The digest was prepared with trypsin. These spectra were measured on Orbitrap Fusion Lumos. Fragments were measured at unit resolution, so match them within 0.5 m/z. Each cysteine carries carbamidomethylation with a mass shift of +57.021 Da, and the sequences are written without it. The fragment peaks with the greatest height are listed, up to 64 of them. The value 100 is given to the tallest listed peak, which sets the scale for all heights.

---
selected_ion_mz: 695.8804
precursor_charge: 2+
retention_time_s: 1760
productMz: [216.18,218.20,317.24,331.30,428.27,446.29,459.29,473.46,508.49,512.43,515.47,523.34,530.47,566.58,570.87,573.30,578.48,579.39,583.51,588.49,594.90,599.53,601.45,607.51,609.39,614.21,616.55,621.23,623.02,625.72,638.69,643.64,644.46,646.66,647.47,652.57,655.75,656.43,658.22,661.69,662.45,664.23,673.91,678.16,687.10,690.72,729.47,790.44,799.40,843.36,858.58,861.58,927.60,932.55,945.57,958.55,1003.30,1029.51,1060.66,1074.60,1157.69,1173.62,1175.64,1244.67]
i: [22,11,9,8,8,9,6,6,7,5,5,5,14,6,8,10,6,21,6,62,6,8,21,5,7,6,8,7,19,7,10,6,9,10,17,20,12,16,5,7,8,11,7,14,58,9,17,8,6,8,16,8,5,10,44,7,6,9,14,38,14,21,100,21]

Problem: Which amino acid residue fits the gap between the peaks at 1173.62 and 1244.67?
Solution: Gap of 71.05 observed, consistent with residue mass 71.04 for alanine (A).

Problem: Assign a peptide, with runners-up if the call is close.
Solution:
* SKTESEKAAQLAK | 0.99

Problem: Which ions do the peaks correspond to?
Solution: 216.18 [b2], 218.20 [y2], 317.24 [b3], 331.30 [y3], 428.27 [b4-H2O], 446.29 [b4], 459.29 [y4], 473.46 [y9++], 512.43 [y5-H2O], 530.47 [y5], 588.49 [y11++], 601.45 [y6], 623.02 [b12++], 652.57 [y12++], 662.45 [b6], 687.10 [precursor-H2O++], 729.47 [y7], 790.44 [b7], 843.36 [b8-H2O], 858.58 [y8], 861.58 [b8], 927.60 [y9-H2O], 932.55 [b9], 945.57 [y9], 1060.66 [b10], 1074.60 [y10], 1157.69 [y11-H2O], 1173.62 [b11], 1175.64 [y11], 1244.67 [b12]

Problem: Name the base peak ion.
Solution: Ion: y11. m/z: 1175.64. Corresponds to the last 11 residues (TESEKAAQLAK), charge 1+.